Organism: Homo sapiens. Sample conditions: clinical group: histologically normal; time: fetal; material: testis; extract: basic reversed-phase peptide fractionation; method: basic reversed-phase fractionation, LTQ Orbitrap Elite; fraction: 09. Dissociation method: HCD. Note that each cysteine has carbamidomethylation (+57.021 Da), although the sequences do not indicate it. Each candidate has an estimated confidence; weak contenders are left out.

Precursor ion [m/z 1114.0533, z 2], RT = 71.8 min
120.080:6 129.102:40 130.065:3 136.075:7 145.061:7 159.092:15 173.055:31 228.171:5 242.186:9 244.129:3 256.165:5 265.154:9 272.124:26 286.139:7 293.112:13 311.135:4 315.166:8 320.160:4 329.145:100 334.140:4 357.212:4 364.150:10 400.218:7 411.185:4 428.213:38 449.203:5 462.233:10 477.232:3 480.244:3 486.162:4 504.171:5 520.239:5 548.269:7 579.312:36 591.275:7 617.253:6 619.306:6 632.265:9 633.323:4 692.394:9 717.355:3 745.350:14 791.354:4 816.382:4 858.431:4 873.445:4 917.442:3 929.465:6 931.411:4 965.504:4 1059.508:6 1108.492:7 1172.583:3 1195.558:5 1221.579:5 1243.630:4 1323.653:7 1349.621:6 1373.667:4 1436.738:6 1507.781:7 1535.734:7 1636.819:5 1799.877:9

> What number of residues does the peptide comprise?
It contains 19 residues.

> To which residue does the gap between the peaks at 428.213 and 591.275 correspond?
Measured gap 163.062 versus residue mass 163.063: a match to tyrosine (Y).

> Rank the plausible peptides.
(carb)-EVGVYEALKDDSWLKGEFV
P(correct): 0.99

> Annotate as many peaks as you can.
329.145 (b3) | 428.213 (b4) | 579.312 (y5) | 173.055 (b1) | 272.124 (b2) | 159.092 (imm. W) | 293.112 (internal-YE) | 364.150 (internal-YEA) | 462.233 (internal-KGEF) | 265.154 (y2) | 242.186 (internal-LK) | 692.394 (y6) | 1799.877 (y15) | 315.166 (internal-KGE) | 145.061 (a1) | 591.275 (b5) | 1507.781 (y13) | 1323.653 (y11) | 400.218 (a4) | 136.075 (imm. Y) | 120.080 (imm. F) | 1349.621 (b12) | 1436.738 (y12) | 1636.819 (y14) | 256.165 (internal-VGV) | 449.203 (internal-GVYE) | 1195.558 (y10) | 504.171 (internal-DDSW) | 311.135 (b3-H2O) | 791.354 (b7) | 357.212 (internal-LKD) | 816.382 (b14-NH3 2+) | 334.140 (internal-GEF) | 965.504 (y8) | 320.160 (internal-GVY) | 477.232 (internal-YEAL) | 244.129 (a2)

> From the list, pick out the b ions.
b1, b2, b3, b4, b5, b7 and b12.